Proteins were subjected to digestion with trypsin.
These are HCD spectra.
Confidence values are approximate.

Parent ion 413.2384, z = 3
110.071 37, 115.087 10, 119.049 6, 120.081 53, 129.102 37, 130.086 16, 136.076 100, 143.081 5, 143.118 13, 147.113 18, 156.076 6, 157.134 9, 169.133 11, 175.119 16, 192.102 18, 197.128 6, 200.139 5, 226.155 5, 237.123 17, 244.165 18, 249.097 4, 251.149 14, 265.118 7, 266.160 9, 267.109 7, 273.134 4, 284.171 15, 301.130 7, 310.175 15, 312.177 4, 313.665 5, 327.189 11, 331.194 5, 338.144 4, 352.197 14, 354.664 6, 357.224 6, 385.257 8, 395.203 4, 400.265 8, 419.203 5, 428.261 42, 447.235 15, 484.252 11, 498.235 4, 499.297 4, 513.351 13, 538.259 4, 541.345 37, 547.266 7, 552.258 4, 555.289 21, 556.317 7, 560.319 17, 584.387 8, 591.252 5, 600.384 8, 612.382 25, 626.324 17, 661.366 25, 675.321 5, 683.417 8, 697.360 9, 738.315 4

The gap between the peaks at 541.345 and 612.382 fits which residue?
gap=71.037; residue=alanine (A); residue mass=71.037

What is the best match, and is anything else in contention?
- RSLALAAAAEHK - almost certain, 99%

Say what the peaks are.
{"imm H": 110.071, "y1-H2O": 129.102, "y1-NH3": 130.086, "y1": 147.113, "y2-H2O": 266.160, "y2": 284.171, "y6 2+": 313.665, "int(AEH)": 338.144, "b3": 357.224, "y3-H2O": 395.203, "a4": 400.265, "b4": 428.261, "y4": 484.252, "a5": 513.351, "y5-NH3": 538.259, "b5": 541.345, "y5": 555.289, "a6": 584.387, "b6": 612.382, "y6": 626.324, "b7": 683.417, "y7": 697.360}

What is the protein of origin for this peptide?
Sperm equatorial segment protein 1 (SPESP1, Q6UW49), residues 263 to 274.

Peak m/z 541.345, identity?
Ion: b5. m/z: 541.345. Corresponds to the first 5 residues (RSLAL), charge 1+.

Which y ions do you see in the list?
y1, y2, y4, y5, y6 and y7.

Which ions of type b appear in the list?
b3, b4, b5, b6 and b7.